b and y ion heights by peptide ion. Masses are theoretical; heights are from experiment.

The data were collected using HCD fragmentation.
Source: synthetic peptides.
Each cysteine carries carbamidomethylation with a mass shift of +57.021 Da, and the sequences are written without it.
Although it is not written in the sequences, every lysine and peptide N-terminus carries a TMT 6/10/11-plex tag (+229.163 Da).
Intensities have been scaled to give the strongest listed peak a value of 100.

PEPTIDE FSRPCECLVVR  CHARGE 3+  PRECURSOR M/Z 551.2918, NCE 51
175.119	100	y1
274.187	13	y2
310.690	4	b3++
359.216	11	b4++
373.256	11	y3
377.239	30	b1
439.231	6	b5++
464.271	22	b2
486.340	8	y4
503.753	15	b6++
583.768	8	b7++
620.372	1	b3
646.370	14	y5
717.424	1	b4
775.413	8	y6
935.444	9	y7
1006.498	3	b6
1032.496	10	y8

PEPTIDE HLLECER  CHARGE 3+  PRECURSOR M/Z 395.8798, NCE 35
175.119	20	y1
184.118	11	b1++
240.660	2	b2++
304.162	5	y2
367.229	100	b1
464.192	23	y3
480.313	34	b2
593.235	41	y4
593.397	2	b3
706.319	20	y5
722.440	1	b4
819.403	2	y6

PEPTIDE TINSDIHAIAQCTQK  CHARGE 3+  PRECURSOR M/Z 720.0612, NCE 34
331.218	4	b1
376.276	27	y1
444.302	5	b2
504.334	15	y2
505.777	100	b7++
541.296	81	b8++
558.345	4	b3
597.838	16	b9++
605.382	20	y3
633.356	12	b10++
643.348	5	y9++
645.377	3	b4
697.385	4	b11++
699.890	2	y10++
760.404	85	b5
765.413	24	y4
873.488	62	b6
893.471	17	y5
964.508	30	y6
1010.547	4	b7
1077.592	14	y7
1081.584	4	b8
1148.630	8	y8
1285.688	2	y9

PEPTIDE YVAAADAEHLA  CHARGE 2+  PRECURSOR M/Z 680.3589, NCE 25
203.139	1	y2
340.198	11	y3
393.234	2	b1
469.241	2	y4
492.302	2	b2
540.278	5	y5
563.339	1	b3
579.293	100	b9++
634.376	2	b4
635.835	68	b10++
705.413	2	b5
820.440	10	b6
891.477	3	b7
1020.520	24	b8

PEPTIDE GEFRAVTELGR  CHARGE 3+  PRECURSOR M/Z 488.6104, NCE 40
175.119	66	y1
232.140	13	y2
287.192	16	b1
345.224	74	y3
360.206	34	b4++
416.234	100	b2
445.258	9	b6++
451.264	6	y8++
474.267	47	y4
495.782	21	b7++
524.799	80	y9++
560.303	86	b8++
563.303	31	b3
575.315	86	y5
616.845	12	b9++
645.356	20	b10++
674.383	50	y6
745.420	69	y7

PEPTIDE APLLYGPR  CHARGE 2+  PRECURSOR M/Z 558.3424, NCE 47
175.119	28	y1
272.172	19	y2
301.207	100	b1
329.193	20	y3
398.260	28	b2
492.257	16	y4
511.344	99	b3
605.341	15	y5
624.428	49	b4
718.425	7	y6
787.492	6	b5
815.477	34	y7
844.513	5	b6

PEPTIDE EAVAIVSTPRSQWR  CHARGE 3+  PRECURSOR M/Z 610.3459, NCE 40
175.119	33	y1
359.213	15	b1
361.198	4	y2
415.225	9	y6++
430.250	24	b2
465.749	1	y7++
489.257	3	y3
509.265	1	y8++
529.318	39	b3
558.799	3	y9++
576.289	10	y4
600.355	100	b4
615.341	3	y10++
627.374	2	b10++
650.860	5	y11++
700.394	6	y12++
713.440	43	b5
734.920	5	b12++
735.912	12	y13++
827.959	4	b13++
829.443	4	y6
899.540	3	b7
930.490	1	y7
1017.522	4	y8
1116.591	3	y9
1229.675	1	y10
1300.712	3	y11

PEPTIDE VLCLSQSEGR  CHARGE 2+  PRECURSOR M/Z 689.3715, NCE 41
175.119	85	y1
232.140	86	y2
329.239	100	b1
442.323	62	b2
448.215	15	y4
576.274	10	y5
602.353	94	b3
663.306	25	y6
715.437	51	b4
776.390	16	y7
802.469	32	b5
930.528	14	b6
936.420	33	y8
1017.560	10	b7
1049.504	58	y9
1146.603	6	b8
1203.624	18	b9

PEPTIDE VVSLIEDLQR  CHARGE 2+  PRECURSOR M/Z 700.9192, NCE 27
175.119	23	y1
303.178	3	y2
329.239	47	b1
416.262	100	y3
428.307	25	b2
515.339	4	b3
531.289	16	y4
628.423	9	b4
660.331	4	y5
741.507	10	b5
870.550	9	b6
886.499	2	y7
973.531	8	y8
985.577	30	b7
1072.600	14	y9
1226.719	3	b9

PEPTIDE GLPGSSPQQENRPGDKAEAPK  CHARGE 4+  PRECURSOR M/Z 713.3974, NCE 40
237.168	2	y2++
287.192	67	b1
376.276	20	y1
400.276	100	b2
457.606	1	y9+++
473.328	67	y2
497.328	3	b3
509.640	2	y10+++
544.366	30	y3
547.654	17	y11+++
551.355	68	y6++
554.350	18	b4
590.669	1	y12+++
608.869	4	y7++
633.355	2	y13+++
637.379	5	y8++
641.382	28	b5
673.408	9	y4
676.041	1	y14+++
685.906	48	y9++
703.048	6	b16+++
708.392	18	y15+++
726.727	2	b17+++
728.414	48	b6
737.403	5	y16+++
740.889	11	b12++
744.445	12	y5
763.956	2	y10++
766.413	6	y17+++
769.741	17	b18+++
785.420	7	y18+++
793.420	6	b19+++
817.771	68	y19+++
820.978	8	y11++
855.466	5	y20+++
875.440	47	b15++
885.499	7	y12++
949.528	7	y13++
953.525	9	b8
1013.558	5	y14++
1054.068	5	b16++
1062.084	25	y15++
1089.587	2	b17++
1101.703	9	y6
1105.600	5	y16++
1149.116	27	y17++
1154.108	4	b18++
1177.627	8	y18++
1189.627	3	b19++
1210.627	7	b10
1226.153	10	y19++
1324.669	3	b11
1370.804	4	y9

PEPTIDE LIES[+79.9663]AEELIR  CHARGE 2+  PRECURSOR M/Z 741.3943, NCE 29
175.119	53	y1
288.203	7	y2
343.254	46	b1
401.287	22	y3
456.338	100	b2
530.330	18	y4
585.381	18	b3
730.409	32	y6
897.408	8	y7
952.459	8	b6
1081.502	15	b7
1194.586	7	b8